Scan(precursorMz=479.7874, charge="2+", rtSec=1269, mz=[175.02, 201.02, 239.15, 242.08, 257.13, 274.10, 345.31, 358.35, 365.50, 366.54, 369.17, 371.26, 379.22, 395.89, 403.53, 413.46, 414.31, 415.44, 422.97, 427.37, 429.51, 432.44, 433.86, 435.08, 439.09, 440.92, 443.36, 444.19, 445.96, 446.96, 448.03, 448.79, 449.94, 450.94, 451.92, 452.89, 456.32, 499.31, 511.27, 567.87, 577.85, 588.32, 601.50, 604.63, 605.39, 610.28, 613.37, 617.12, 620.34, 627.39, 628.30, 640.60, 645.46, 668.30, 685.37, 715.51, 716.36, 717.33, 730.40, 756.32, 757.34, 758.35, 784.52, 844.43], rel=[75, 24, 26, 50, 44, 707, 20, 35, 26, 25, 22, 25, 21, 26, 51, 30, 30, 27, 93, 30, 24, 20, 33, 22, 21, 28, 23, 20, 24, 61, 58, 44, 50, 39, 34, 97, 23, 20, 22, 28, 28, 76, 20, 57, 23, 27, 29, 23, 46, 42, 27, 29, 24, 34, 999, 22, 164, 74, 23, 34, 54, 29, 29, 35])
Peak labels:
  175.02 y(1)
  274.10 y(2)
  588.32 y(5)
  716.36 y(6)
  371.26 b(3)
  685.37 b(6)
  668.30 b(6)-NH3
  717.33 y(6) isotope
Shortlist:
1. EIKGKEVR | 95%
Calculated monoisotopic mass: 957.5607 Da; Matched intensity: 53%; Stretches of unproven order: E1-I2, G4-E6

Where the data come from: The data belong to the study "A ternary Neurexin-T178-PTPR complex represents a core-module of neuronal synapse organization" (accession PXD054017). Organisms in this study: Mus musculus and Rattus norvegicus. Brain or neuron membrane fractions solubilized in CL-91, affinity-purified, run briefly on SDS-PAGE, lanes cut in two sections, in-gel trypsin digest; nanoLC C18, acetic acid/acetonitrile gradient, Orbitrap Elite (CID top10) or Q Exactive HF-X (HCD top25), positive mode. Sample details: material: brain membrane fraction; treatment: affinity purification with anti-NRX1-3; method: Orbitrap Elite, CID top10. The sample was digested using trypsin. Fragment tolerance: 0.5 m/z.